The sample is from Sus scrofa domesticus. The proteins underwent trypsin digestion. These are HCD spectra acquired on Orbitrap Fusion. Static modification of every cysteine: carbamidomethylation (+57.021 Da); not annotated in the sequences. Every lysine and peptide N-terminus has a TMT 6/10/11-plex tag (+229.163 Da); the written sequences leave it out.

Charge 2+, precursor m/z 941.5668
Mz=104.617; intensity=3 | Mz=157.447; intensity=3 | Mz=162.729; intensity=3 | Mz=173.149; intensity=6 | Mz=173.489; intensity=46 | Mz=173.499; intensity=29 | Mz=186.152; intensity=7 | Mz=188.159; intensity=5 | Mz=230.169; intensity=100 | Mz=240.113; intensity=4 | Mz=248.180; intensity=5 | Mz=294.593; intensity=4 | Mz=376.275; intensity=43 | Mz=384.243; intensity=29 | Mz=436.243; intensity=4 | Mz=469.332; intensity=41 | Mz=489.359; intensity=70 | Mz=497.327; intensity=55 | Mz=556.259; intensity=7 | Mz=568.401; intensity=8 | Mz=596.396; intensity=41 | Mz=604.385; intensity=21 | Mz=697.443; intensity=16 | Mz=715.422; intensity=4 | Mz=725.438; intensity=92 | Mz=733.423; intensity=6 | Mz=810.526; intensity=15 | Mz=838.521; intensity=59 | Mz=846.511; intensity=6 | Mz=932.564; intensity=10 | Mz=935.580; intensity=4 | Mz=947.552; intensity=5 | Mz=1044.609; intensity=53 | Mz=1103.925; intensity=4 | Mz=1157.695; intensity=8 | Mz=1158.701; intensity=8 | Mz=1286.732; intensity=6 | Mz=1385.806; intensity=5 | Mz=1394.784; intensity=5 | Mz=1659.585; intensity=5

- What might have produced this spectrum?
  - PGIVELPTLEDLK [0.99]

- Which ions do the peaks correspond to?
  cleaved tag = 230.17 | y1 = 376.28 | b2 = 384.24 | a3 = 469.33 | y2 = 489.36 | b3 = 497.33 | PTLED internal = 556.26 | a4 = 568.40 | b4 = 596.40 | y3 = 604.39 | a5 = 697.44 | y4-H2O = 715.42 | b5 = 725.44 | y4 = 733.42 | a6 = 810.53 | b6 = 838.52 | y5 = 846.51 | prec-H2O++ = 932.56 | b7 = 935.58 | y6 = 947.55 | y7 = 1044.61 | y8 = 1157.70 | y8 13C = 1158.70 | y9 = 1286.73 | y10 = 1385.81

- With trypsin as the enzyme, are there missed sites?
  None.